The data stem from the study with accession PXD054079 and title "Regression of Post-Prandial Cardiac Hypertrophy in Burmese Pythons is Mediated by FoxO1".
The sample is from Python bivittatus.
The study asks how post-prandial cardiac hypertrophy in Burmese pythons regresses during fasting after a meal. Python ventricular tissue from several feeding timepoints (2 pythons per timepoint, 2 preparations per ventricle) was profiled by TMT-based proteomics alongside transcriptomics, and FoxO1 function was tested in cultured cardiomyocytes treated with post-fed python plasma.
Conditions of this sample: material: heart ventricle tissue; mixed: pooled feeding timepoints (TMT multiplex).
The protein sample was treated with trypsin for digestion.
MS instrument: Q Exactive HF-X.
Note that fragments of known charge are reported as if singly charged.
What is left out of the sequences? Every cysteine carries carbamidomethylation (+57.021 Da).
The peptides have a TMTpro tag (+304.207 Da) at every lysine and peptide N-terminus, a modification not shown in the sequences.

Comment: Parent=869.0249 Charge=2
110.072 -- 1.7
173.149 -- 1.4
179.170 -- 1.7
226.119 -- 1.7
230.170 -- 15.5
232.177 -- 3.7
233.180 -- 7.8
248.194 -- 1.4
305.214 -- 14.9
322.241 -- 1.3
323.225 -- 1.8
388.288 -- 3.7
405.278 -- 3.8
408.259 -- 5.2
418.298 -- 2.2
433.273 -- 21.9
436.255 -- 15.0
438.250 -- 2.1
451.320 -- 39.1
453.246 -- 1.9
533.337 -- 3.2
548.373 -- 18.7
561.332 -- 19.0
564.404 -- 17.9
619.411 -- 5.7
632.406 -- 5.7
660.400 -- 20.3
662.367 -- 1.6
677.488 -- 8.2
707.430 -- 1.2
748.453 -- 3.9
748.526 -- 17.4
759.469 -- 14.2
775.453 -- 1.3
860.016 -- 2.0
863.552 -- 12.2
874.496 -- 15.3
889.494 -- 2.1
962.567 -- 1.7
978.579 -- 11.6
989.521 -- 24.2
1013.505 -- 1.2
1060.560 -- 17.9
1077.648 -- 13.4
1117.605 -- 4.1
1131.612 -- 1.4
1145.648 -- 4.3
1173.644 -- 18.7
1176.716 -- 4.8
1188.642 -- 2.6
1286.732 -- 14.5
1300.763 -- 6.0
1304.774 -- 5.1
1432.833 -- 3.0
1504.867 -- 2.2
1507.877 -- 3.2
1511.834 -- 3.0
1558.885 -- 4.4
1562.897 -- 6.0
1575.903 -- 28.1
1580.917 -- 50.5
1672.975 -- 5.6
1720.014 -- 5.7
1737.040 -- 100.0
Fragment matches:
y1 +K: 451.320
y2 +L: 564.404
y3 +L: 677.488
y4 +A: 748.526
y5 +D: 863.552
y6 +N[Deamidated]: 978.579
y7 +V: 1077.648
y8 +V: 1176.716
y9 +Q: 1304.774
b1 +Q: 433.273
b2 +Q: 561.332
b3 +V: 660.400
b4 +V: 759.469
b5 +N[Deamidated]: 874.496
b6 +D: 989.521
b7 +A: 1060.560
b8 +L: 1173.644
b9 +L: 1286.732
a1: 405.278
a2: 533.337
a3: 632.406
a8: 1145.648
precursor-H2O++: 860.016
precursor: 1737.040
whole tag: 305.214
Sequence: QQVVN[Deamidated]DALLK
Confidence: 0.99
Alternatives: -
Modified residues: deamidation on N5
Calculated mass: 1736.0329 Da
Matched intensity: 65%
Bonds covered: 9 of 9
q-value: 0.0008
Organism: Python bivittatus
Stretches of unproven order: none